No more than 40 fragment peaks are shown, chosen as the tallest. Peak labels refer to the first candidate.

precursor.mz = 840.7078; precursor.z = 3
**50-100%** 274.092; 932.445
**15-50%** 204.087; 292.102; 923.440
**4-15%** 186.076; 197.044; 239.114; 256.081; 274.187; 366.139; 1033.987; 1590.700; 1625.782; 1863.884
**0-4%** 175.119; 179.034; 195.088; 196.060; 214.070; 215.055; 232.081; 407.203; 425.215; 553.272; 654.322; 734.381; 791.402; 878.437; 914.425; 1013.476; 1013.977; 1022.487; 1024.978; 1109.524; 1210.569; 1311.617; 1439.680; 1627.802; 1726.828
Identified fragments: 175.119 [y1+] | 186.076 [HexNAc-H2O oxonium] | 204.087 [HexNAc oxonium] | 239.114 [b2+] | 274.092 [NeuAc-H2O oxonium] | 274.187 [y2+] | 292.102 [NeuAc oxonium] | 366.139 [HexHexNAc oxonium] | 407.203 [b4-H2O+] | 425.215 [b4+] | 553.272 [b5+] | 654.322 [b6+] | 734.381 [y6+] | 791.402 [y7+] | 878.437 [y8+] | 932.445 [Y0++] | 1022.487 [y10+] | 1033.987 [Y1++] | 1109.524 [y11+] | 1210.569 [y12+] | 1311.617 [y13+] | 1439.680 [y14+] | 1590.700 [b16+] | 1625.782 [y16+] | 1726.828 [y17+] | 1863.884 [Y0+]
Rank 1: HTSVQTTSSGSGPFTDVR plus O-linked sugar of composition HexNAc1Hex1NeuAc1 (+656.228 Da), site not determined, good, 90%

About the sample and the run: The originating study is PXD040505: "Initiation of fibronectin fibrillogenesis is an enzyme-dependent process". Origin (species): Homo sapiens. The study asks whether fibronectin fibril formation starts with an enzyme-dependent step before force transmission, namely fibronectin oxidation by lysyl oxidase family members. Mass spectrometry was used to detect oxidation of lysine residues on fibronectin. Proteins reduced with DTT, alkylated with iodoacetamide, trypsin digested in solution or in gel; C18 desalting; reverse-phase nanoLC on a Reprosil capillary; Q Exactive Plus or HF, positive mode, top 10 or top 18 HCD; MaxQuant or Andromeda search with lysine oxidation as a variable modification. Enzyme used for proteolysis: trypsin. Ion dissociation was performed by HCD.